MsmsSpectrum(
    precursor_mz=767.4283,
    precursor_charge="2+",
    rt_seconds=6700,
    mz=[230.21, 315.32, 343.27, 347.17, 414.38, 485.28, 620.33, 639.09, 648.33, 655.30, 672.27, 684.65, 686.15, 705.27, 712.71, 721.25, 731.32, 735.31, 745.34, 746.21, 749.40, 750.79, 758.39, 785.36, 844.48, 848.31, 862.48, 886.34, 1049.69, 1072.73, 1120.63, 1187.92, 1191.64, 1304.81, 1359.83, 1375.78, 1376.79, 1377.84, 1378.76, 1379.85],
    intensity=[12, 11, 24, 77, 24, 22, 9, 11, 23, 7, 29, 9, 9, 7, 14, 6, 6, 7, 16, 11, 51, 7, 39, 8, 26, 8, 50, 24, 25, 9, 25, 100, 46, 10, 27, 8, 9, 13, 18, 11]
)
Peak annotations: a1 (315.32), b1 (343.27), y3 (347.17), b2 (414.38), b3 (485.28), a4 (620.33), b4 (648.33), y6-NH3 (655.30), y6 (672.27), a5 (721.25), b5-H2O (731.32), b5 (749.40), p-H2O(2+) (758.39), y7 (785.36), b6-H2O (844.48), b6 (862.48), y8 (886.34), y9 (1049.69), b8 (1072.73), y10 (1120.63), b9 (1187.92), y11 (1191.64), b11 (1359.83)
Ranked matches:
1. [TMT6plex]-LAAYTLPLDGDR, 0.99
Modified residues: a TMT 6/10/11-plex tag on the N-terminus
Formula: C66[13C]4H113N16[15N]O21
Calculated mass: 1532.8401 Da
Mass error: +1.2 ppm
Explained intensity: 79%
Backbone bonds with an ion: 9 of 11
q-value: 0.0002
Precursor neutral mass: 1532.842 Da
Residues whose order the peaks leave open: P7-L8, G10-D11

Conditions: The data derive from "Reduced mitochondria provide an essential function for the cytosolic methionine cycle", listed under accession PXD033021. The biological source of the sample is Paratrimastix pyriformis. The sample: material: cells; tmt channels: differential centrifugation subcellular fractions (LOPIT). Proteolytic enzyme: trypsin. MS2 spectra: CID, acquired on Orbitrap Fusion. Fragment masses are of low resolution, good to about 0.5 m/z.